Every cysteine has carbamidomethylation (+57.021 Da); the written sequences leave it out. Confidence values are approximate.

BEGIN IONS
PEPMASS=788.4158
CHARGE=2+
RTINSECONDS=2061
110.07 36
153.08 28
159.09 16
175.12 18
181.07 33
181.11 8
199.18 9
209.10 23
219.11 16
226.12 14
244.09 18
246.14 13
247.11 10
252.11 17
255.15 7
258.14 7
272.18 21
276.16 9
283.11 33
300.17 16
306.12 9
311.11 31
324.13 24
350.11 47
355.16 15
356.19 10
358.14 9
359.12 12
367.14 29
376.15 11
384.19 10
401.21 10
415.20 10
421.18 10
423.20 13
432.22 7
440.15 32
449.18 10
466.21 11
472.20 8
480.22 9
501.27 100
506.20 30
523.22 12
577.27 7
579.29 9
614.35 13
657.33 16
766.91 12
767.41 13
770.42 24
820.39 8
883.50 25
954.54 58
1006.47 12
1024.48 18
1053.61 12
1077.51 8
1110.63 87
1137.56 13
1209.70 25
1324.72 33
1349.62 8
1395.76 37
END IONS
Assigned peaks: 1110.63 (y11), 954.54 (y9), 1395.76 (y14), 110.07 (imm H), 1324.72 (y13), 181.07 (b1), 367.14 (b3), 153.08 (a1), 883.50 (y8), 1209.70 (y12), 770.42 (y7), 175.12 (y1), 252.11 (b2), 657.33 (y6), 523.22 (b5), 1053.61 (y10), 466.21 (b4), 401.21 (y3), 384.19 (y3-NH3)
Ranking:
1. (carb)-HADVGVALLANAPER (confidence 90%)
PTMs: carbamylation on the N-terminus; Elemental formula: C67H110N22O22; Calculated monoisotopic mass: 1574.8165 Da; Observed mass: 1574.817 Da

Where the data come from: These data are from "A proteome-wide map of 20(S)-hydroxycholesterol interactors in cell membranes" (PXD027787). The sample was obtained from Mus musculus. Sample details: strain: NIH3T3; material: cell lysate; extract: biotinylated 20(S)-hydroxycholesterol probe pulldown. The peptides come from proteins digested with trypsin. Fragmentation used: HCD.